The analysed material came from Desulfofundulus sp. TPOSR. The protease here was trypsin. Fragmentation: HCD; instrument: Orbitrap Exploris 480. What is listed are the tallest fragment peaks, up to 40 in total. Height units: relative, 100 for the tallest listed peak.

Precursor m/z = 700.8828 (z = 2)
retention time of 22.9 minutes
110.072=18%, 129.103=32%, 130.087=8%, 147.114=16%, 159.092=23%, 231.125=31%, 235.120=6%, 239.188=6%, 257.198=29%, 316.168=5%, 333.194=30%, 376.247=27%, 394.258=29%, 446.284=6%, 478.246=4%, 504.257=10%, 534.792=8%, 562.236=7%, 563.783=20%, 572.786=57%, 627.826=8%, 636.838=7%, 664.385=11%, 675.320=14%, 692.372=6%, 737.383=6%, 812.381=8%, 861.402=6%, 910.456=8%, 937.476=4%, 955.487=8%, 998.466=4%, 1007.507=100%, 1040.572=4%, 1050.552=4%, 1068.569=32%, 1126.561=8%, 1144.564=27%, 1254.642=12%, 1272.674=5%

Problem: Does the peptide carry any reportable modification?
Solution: The answer is no.

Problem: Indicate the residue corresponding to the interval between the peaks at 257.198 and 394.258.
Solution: Between the peaks lies a gap of 137.060, matching histidine (H), for which the residue mass is 137.059.

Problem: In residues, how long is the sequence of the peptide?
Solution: A total of 11 residues.

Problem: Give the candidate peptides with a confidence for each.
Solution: KKHPMDFALWK, confident

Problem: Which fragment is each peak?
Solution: 110.072 is immonium H, 129.103 is y1-H2O, 130.087 is y1-NH3, 147.114 is y1, 159.092 is immonium W, 235.120 is HP internal, 239.188 is b2-H2O, 257.198 is b2, 316.168 is y2-NH3, 333.194 is y2, 376.247 is b3-H2O, 394.258 is b3, 446.284 is y3, 478.246 is b8²⁺, 504.257 is y8²⁺, 534.792 is b9²⁺, 562.236 is PMDFA internal, 563.783 is y9-H2O²⁺, 572.786 is y9²⁺, 627.826 is b10²⁺, 636.838 is y10²⁺, 664.385 is y5, 675.320 is PMDFAL internal, 692.372 is precursor-NH3²⁺, 737.383 is b6, 910.456 is y7, 937.476 is b8-H2O, 955.487 is b8, 1007.507 is y8, 1040.572 is a9, 1050.552 is b9-H2O, 1068.569 is b9, 1126.561 is y9-H2O, 1144.564 is y9, 1254.642 is b10, 1272.674 is y10

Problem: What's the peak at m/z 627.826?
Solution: Ion b10²⁺ is the peak at m/z 627.826: the first 10 residues (KKHPMDFALW), charge 2+.